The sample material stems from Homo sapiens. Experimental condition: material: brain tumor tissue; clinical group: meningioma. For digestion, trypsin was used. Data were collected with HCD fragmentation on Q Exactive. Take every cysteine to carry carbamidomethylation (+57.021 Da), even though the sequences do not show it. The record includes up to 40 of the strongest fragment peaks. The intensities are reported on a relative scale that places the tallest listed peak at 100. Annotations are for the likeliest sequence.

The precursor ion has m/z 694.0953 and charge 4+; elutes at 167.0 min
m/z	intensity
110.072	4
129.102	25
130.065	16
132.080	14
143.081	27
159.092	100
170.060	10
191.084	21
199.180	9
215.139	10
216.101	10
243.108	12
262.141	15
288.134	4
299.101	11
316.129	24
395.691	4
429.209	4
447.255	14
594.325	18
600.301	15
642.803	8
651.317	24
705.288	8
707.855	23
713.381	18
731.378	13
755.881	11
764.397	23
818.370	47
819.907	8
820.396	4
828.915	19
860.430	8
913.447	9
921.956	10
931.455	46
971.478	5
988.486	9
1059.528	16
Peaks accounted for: y2 +DK = 262.141, y4 +GK = 447.255, y5 +F = 594.325, y6 +H = 731.378, y7 +E = 860.430, y8 +Q = 988.486, y9 +A = 1059.528, y11^2 +NQ = 651.317, y12^2 +L = 707.855, y13^2 +L = 764.397, y14^2 +E = 828.915, y15^2 +W = 921.956, b7 = 705.288, b8 +L = 818.370, b9 +I = 931.455, y1-18 = 129.102, y6-18 = 713.381, y11-17^2 = 642.803, y13-17^2 = 755.881, y14-18^2 = 819.907, y14-17^2 = 820.396, b9-18 = 913.447, a2 = 191.084, internal NQ = 243.108, internal WE-28 = 288.134, internal WE = 316.129, imm. H = 110.072, imm. W = 159.092
Likeliest peptide: SMGGKEDLIWELLNQAQEHFGKDK (99%)
Monoisotopic mass: 2772.3541 Da
Matched intensity: 80%
Backbone bonds with an ion: 14 of 23
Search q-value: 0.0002
Neutral mass: 2772.352 Da